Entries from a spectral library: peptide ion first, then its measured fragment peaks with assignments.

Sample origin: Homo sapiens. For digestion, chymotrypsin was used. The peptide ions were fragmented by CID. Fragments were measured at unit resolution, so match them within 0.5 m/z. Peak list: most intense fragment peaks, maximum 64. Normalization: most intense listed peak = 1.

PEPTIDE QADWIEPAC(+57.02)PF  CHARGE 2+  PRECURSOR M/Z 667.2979
263.2 / 0.13 [y2]
341.2 / 0.04
372.2 / 0.04
373.2 / 0.04
423.2 / 0.05 [y3]
429.1 / 0.09
486.3 / 0.03
501.3 / 0.07 [b4]
502.3 / 0.13
536.3 / 0.03
545.1 / 0.03
584.5 / 0.06
585.5 / 0.03
586.5 / 0.02
591.3 / 1.00 [y5]
592.3 / 0.20 [y5 iso1]
593.1 / 0.03
597.3 / 0.03 [b5-NH3]
601.5 / 0.06
606.6 / 0.03
612.0 / 0.03
614.3 / 0.26 [b5]
615.4 / 0.09 [b5 iso1]
618.0 / 0.05
621.5 / 0.03
622.5 / 0.03
623.4 / 0.05
625.7 / 0.02
632.3 / 0.06
644.6 / 0.03
645.4 / 0.04
646.3 / 0.03
649.3 / 0.13
650.4 / 0.03
652.1 / 0.05
653.1 / 0.02
655.2 / 0.04
657.5 / 0.12
658.5 / 0.17 [precursor-H2O²⁺]
720.3 / 0.29 [y6]
721.3 / 0.09 [y6 iso1]
725.3 / 0.04 [b6-H2O]
726.4 / 0.04 [b6-NH3]
743.3 / 0.95 [b6]
744.3 / 0.22 [b6 iso1]
758.2 / 0.04
759.0 / 0.03
761.6 / 0.03
762.6 / 0.02
774.2 / 0.03
791.5 / 0.07
792.6 / 0.03
811.1 / 0.03
833.5 / 0.04
834.4 / 0.08
863.8 / 0.03
877.8 / 0.02
878.7 / 0.02
909.1 / 0.02
911.5 / 0.06 [b8]
912.5 / 0.03 [b8 iso1]
917.7 / 0.03
1071.5 / 0.31 [b9]
1072.5 / 0.08 [b9 iso1]
Match confidence: firm, 99%